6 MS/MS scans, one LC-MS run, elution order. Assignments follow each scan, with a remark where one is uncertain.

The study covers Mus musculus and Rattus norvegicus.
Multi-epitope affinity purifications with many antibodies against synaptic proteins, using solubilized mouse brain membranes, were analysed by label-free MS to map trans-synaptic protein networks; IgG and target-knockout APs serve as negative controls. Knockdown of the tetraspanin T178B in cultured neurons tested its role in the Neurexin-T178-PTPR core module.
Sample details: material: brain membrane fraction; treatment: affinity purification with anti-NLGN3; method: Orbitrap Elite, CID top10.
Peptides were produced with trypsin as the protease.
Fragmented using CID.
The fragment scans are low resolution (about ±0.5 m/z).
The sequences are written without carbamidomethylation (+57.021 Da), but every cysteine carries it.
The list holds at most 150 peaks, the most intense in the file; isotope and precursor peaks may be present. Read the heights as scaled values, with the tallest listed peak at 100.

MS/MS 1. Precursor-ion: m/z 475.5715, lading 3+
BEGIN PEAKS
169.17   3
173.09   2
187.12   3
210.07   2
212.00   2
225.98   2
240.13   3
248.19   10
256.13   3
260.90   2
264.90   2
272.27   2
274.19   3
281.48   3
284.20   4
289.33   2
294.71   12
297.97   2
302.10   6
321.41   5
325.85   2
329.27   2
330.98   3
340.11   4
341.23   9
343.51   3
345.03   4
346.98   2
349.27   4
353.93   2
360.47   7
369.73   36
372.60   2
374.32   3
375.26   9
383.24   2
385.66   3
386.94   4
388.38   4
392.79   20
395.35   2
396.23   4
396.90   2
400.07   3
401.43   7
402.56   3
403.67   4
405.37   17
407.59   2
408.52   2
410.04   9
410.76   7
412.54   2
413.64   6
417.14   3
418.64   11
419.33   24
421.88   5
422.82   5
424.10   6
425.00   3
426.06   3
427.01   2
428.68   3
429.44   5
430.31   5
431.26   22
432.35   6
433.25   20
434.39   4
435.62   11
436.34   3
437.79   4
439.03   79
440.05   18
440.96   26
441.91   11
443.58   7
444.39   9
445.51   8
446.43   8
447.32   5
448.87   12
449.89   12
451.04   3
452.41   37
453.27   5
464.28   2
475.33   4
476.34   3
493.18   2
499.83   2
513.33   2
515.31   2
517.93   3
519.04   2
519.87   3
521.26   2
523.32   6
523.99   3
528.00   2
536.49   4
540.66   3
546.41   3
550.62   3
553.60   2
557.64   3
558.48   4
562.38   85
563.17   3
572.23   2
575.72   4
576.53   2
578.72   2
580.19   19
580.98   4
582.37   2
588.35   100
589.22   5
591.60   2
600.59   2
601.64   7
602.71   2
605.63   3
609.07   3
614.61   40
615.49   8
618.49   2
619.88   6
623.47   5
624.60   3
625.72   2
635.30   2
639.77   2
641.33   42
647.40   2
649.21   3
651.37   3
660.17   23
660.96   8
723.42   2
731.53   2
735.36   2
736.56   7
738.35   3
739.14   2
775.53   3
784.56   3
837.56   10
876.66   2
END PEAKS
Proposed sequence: [Formyl]-TGDPNKPVPQDTK
P(correct): 50%
Other candidates: T[Formyl]GDPNKPVPQDTK, 35%
The fragments leave the site open.
Peaks accounted for, taking the likeliest candidate: 187.12 -> b2, 248.19 -> y2, 294.71 -> y5++, 302.10 -> b3, 369.73 -> b7++, 375.26 -> y10+++, 392.79 -> y7++, 419.33 -> b8++, 562.38 -> y10++, 588.35 -> y5, 589.22 -> y5 13C, 641.33 -> b6, 738.35 -> b7, 837.56 -> b8

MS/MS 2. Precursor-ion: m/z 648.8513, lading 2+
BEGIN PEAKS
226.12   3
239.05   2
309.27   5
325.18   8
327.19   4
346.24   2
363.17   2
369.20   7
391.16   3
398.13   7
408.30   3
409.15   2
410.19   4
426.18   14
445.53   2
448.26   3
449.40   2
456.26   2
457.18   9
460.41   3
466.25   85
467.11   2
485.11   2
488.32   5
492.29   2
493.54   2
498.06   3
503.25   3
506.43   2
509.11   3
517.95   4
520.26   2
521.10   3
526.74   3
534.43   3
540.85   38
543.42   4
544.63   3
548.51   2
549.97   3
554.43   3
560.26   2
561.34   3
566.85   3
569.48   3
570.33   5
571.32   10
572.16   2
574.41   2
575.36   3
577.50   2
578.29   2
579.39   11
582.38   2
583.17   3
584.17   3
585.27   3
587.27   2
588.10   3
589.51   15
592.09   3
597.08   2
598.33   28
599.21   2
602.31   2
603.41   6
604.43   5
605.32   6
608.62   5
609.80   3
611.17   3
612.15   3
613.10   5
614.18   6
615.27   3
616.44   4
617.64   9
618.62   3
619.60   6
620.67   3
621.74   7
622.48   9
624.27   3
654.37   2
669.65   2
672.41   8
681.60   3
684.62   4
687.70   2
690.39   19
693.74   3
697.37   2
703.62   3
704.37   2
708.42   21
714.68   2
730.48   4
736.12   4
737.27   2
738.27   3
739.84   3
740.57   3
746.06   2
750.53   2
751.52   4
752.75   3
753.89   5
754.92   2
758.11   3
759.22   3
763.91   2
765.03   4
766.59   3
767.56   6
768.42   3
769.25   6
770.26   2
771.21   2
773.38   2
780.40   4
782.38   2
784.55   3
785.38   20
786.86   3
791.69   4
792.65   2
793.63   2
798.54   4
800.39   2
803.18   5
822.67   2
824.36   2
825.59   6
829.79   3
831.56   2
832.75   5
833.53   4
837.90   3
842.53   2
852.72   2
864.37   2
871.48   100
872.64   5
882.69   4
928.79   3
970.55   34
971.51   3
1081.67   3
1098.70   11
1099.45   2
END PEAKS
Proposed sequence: TPQVYT[Formyl]IPPPR
P(correct): 85%
Peaks accounted for: 309.27 -> b3-H2O, 327.19 -> b3, 369.20 -> y3, 408.30 -> b4-H2O, 426.18 -> b4, 466.25 -> y4, 467.11 -> y4 13C, 540.85 -> y9-H2O++, 571.32 -> b5-H2O, 572.16 -> b5-H2O 13C, 579.39 -> y5, 589.51 -> y10-H2O++ or b5, 598.33 -> y10++, 690.39 -> y6-H2O or a6, 708.42 -> y6, 871.48 -> y7, 872.64 -> y7 13C, 970.55 -> y8, 971.51 -> y8 13C, 1098.70 -> y9

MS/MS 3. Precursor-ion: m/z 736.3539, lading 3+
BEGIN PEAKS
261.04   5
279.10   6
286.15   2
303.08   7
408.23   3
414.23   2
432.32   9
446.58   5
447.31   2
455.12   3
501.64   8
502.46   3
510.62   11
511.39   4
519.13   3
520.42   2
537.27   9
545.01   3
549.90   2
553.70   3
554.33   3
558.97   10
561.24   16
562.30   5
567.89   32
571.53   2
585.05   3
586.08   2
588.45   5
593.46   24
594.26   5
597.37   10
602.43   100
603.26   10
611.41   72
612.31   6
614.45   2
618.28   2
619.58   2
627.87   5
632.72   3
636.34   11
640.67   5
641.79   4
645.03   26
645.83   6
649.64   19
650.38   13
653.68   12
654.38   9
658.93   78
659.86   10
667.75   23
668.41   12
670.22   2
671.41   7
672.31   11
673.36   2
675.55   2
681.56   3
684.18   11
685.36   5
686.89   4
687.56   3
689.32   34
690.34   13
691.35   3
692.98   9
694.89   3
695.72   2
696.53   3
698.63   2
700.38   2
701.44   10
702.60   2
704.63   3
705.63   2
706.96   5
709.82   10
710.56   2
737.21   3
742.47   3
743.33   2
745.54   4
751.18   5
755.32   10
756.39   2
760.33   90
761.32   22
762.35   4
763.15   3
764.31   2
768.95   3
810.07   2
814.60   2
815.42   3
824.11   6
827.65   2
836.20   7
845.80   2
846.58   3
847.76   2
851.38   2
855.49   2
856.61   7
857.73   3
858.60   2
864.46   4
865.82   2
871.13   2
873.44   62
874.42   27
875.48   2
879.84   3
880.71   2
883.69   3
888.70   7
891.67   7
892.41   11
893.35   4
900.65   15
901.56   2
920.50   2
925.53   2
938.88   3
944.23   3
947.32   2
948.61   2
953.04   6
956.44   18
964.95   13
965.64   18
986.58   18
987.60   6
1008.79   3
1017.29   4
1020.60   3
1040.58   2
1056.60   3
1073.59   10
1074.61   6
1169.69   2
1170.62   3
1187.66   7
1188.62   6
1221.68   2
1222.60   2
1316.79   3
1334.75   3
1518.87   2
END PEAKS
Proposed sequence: [Formyl]-IHEEFAHQNSLLAQEEQR
P(correct): 85%
Peaks accounted for: 279.10 -> b2, 303.08 -> y2, 408.23 -> b3, 414.23 -> y3-H2O, 432.32 -> y3, 510.62 -> b8++, 537.27 -> b4 or y9++, 558.97 -> b9-H2O++, 561.24 -> y4, 562.30 -> y4 13C, 567.89 -> b9++, 602.43 -> b10-H2O++, 611.41 -> b10++, 667.75 -> b11++, 672.31 -> y5-NH3, 673.36 -> y5-NH3 13C, 684.18 -> b5, 685.36 -> b5 13C, 689.32 -> y5, 690.34 -> y5 13C, 755.32 -> b6, 756.39 -> b6 13C, 760.33 -> y6, 761.32 -> y6 13C, 873.44 -> y7, 892.41 -> b7, 893.35 -> b7 13C, 900.65 -> y15++, 953.04 -> b16++, 956.44 -> y16-NH3++ or y16-H2O++, 964.95 -> y16++, 986.58 -> y8, 987.60 -> y8 13C, 1073.59 -> y9, 1074.61 -> y9 13C, 1187.66 -> y10, 1188.62 -> y10 13C, 1334.75 -> b11, 1518.87 -> b13

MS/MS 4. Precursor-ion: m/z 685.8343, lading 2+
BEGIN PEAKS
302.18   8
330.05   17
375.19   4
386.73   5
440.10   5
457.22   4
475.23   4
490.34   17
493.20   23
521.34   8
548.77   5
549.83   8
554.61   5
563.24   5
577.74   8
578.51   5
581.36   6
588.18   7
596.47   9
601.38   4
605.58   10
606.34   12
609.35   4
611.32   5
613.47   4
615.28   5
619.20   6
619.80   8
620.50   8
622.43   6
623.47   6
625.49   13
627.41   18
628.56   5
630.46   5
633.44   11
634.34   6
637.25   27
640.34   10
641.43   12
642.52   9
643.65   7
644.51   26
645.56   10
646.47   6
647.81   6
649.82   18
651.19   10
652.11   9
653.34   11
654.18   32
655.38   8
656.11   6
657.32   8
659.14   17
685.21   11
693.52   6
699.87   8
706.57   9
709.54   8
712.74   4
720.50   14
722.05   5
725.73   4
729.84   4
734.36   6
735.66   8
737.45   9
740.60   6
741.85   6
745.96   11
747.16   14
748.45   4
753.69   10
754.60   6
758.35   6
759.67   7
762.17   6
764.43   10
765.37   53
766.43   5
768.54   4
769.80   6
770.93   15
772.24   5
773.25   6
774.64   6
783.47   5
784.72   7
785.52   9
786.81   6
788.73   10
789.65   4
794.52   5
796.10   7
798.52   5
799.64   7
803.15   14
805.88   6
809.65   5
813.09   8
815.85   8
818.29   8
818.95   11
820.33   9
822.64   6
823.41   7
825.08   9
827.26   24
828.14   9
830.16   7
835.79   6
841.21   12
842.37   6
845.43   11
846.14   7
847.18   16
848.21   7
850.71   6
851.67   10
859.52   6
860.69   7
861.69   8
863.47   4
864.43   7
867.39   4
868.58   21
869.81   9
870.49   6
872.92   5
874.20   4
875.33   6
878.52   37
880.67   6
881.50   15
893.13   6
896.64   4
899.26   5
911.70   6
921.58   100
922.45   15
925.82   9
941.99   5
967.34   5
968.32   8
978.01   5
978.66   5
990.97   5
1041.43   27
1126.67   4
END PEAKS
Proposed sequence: [Formyl]-STLYLQM[Oxidation]DSLR
P(correct): 70%
Other candidates: ST[Formyl]LYLQM[Oxidation]DSLR, 10%; S[Formyl]TLYLQM[Oxidation]DSLR, 10%
The fragments leave the site open.
Peaks accounted for, taking the likeliest candidate: 302.18 -> a3, 330.05 -> b3, 375.19 -> y3, 475.23 -> b4-H2O, 490.34 -> y4, 493.20 -> b4, 521.34 -> y8++, 606.34 -> b5, 637.25 -> y5, 734.36 -> b6, 765.37 -> y6, 766.43 -> y6 13C, 863.47 -> b7-H2O, 864.43 -> b7-NH3, 878.52 -> y7, 881.50 -> b7, 1041.43 -> y8

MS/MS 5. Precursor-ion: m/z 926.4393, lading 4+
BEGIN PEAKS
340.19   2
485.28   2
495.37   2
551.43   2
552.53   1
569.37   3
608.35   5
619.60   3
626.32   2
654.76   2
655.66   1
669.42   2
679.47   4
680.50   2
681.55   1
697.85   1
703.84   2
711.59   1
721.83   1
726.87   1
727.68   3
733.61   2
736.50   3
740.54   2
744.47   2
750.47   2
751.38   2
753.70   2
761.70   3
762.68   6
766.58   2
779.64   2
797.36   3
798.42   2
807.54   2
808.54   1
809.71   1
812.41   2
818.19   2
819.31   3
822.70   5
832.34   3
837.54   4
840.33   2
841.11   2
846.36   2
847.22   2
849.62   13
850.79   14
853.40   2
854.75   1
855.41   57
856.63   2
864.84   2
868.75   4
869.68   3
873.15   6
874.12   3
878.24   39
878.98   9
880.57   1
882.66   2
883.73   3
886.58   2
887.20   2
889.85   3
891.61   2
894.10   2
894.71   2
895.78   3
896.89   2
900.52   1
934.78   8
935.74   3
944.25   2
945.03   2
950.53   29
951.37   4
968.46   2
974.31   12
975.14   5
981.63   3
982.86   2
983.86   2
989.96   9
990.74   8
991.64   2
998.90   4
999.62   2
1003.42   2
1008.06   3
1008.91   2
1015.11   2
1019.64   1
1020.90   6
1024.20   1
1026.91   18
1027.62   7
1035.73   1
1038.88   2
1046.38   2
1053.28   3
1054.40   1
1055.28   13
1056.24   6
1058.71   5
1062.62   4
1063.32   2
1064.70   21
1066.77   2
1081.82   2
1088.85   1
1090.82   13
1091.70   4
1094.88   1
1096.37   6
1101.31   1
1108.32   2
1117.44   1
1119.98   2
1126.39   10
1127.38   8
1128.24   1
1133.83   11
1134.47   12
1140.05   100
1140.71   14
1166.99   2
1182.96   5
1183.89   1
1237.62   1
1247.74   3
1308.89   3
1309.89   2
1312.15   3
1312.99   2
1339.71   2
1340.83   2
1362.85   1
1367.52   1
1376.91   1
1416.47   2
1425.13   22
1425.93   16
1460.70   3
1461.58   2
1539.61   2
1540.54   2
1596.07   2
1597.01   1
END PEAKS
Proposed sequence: GTGAPELGTAPEEELAALQLGPTHHECEAGPPHDTL
P(correct): 90%
Peaks accounted for: 608.35 -> b7-H2O, 626.32 -> b7, 679.47 -> y6, 680.50 -> y6 13C, 736.50 -> y7, 849.62 -> y15++, 855.41 -> b10, 878.24 -> y16++, 950.53 -> y26+++, 1026.91 -> y29+++, 1055.28 -> y19++, 1090.82 -> y20++, 1096.37 -> y10, 1126.39 -> y21++, 1339.71 -> b14, 1340.83 -> b14 13C, 1425.13 -> y26++

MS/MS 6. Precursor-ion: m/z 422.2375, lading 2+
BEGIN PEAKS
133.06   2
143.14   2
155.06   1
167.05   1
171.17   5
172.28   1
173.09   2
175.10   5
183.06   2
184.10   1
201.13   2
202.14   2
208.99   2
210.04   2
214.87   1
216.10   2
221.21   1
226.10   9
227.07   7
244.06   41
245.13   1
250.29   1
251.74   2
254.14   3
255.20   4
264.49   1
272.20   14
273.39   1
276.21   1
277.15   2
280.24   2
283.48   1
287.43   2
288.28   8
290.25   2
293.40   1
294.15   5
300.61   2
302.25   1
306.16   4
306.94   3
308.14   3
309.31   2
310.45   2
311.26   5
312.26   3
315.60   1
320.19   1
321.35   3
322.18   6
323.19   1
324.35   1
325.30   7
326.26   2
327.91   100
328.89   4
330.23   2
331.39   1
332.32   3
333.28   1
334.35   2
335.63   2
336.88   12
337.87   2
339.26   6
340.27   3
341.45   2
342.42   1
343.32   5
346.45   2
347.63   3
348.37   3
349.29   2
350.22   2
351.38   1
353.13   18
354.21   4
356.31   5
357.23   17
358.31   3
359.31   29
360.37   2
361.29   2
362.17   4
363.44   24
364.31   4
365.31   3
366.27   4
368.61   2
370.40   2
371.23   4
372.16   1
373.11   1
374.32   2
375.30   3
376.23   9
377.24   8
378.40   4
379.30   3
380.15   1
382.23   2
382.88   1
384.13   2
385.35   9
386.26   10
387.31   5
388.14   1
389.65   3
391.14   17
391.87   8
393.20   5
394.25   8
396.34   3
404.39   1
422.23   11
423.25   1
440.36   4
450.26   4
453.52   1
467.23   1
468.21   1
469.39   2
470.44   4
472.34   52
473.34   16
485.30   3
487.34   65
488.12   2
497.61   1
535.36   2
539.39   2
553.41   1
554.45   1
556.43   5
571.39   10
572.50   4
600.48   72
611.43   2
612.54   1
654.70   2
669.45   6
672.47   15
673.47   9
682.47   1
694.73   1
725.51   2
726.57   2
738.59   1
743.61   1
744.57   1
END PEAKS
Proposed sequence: DQLQALR
P(correct): 80%
Other candidates: ENLQALR, 10%
The fragments do not clearly separate these candidates.
Peaks accounted for, taking the likeliest candidate: 175.10 -> y1, 226.10 -> b2-H2O, 244.06 -> b2, 288.28 -> y2, 339.26 -> b3-H2O, 357.23 -> b3, 358.31 -> b3 13C, 359.31 -> y3, 360.37 -> y3 13C, 485.30 -> b4, 487.34 -> y4, 600.48 -> y5, 669.45 -> b6